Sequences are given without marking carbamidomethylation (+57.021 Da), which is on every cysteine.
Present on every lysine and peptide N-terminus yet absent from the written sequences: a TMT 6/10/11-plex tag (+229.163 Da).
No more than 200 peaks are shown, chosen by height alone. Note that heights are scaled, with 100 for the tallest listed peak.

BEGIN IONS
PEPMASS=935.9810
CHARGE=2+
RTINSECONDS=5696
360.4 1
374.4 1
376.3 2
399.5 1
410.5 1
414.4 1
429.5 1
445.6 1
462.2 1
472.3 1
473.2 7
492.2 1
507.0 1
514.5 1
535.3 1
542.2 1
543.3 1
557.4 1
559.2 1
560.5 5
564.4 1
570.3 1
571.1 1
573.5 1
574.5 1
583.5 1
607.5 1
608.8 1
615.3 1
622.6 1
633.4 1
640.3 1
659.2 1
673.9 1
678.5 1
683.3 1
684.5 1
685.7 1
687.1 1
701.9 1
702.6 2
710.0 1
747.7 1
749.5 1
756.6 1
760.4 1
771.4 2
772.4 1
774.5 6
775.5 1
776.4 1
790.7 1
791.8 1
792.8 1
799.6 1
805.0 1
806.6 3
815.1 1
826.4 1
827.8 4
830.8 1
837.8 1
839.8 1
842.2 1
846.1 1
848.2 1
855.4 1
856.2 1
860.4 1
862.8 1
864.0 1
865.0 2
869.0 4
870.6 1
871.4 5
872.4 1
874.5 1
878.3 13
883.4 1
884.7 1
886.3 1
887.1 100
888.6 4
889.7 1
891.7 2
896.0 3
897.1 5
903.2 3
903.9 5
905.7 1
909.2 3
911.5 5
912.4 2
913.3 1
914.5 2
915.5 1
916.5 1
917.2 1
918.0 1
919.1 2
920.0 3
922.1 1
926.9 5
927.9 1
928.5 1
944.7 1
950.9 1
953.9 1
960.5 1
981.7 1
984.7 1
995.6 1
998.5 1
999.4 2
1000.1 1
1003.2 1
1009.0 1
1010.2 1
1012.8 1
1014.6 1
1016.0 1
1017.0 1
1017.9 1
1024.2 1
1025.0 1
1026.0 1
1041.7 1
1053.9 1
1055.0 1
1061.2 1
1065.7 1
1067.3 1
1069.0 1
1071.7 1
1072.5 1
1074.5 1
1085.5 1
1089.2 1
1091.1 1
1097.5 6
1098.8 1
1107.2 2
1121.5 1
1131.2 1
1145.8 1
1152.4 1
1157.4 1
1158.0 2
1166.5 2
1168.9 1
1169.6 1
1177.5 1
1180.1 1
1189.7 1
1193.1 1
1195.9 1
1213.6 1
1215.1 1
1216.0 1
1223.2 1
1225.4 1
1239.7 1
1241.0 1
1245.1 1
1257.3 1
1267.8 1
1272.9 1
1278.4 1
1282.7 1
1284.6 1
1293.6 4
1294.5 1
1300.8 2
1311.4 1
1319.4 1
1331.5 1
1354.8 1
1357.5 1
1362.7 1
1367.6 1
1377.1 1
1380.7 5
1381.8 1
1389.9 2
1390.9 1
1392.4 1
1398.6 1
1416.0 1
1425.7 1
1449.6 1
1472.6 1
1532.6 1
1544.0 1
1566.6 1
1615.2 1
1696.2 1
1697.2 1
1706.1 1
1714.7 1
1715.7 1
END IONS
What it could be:
- GSAQES(ph)LDTISPK (probable)
Calculated monoisotopic mass: 1869.9491 Da | Mass error: -0.9 ppm | Matched intensity: 46% | Protein: Microtubule-associated protein 2 (Map2, P20357) | Location: 598-610 | Species: Mus musculus | Order not fixed by the main ion series: G1-D8, T9-I10, P12-K13
Fragment matches:
p-H3PO4²⁺ 887.1
y2 473.2
y5 774.5
b8 1097.5
b11-H2O 1380.7
p-H2O²⁺ 926.9
y6-H2O 871.4
y3 560.5
b10-H2O 1293.6
b8-H3PO4 999.4
b11-H3PO4 1300.8
b10-H2O iso1 1294.5
b11-H2O iso1 1381.8
y5 iso1 775.5
y6-H2O iso1 872.4

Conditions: organism=Mus musculus. Conditions of this sample: material: striatum; treatment: L-DOPA; extract: phosphopeptide enrichment (Fe-NTA). Protease for the digest: trypsin. The measurements used Orbitrap Fusion as the mass spectrometer and CID for fragmentation. Fragment tolerance: 0.5 m/z.